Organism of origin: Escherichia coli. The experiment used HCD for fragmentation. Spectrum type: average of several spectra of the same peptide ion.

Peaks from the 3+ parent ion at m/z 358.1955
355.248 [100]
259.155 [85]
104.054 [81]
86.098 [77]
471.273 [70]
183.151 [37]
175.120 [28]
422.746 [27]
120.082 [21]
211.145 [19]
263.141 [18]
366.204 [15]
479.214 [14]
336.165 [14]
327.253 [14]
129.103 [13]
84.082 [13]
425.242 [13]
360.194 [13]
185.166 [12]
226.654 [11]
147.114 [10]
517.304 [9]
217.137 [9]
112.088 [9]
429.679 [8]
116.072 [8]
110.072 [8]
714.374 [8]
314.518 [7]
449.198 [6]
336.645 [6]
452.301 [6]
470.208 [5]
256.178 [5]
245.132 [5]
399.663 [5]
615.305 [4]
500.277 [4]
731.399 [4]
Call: MPIVDWRR [very high]
Formula: C48H77N15O11S
Explained intensity: 61%
Bond coverage: 5 of 7
Taxon: Escherichia coli
Fragment annotation: 86.10 [imm. L/I], 104.05 [imm. M], 112.09 [imm. R-NH3], 175.12 [y1], 183.15 [int(PI-CO)], 211.15 [int(PI)], 259.16 [y3(2+)], 314.52 [y7(3+)], 366.20 [y5(2+)], 422.75 [y6(2+)], 425.24 [int(PIVD)], 471.27 [y7(2+)], 500.28 [y3-NH3], 517.30 [y3], 615.31 [y4-NH3], 714.37 [y5-NH3], 731.40 [y5]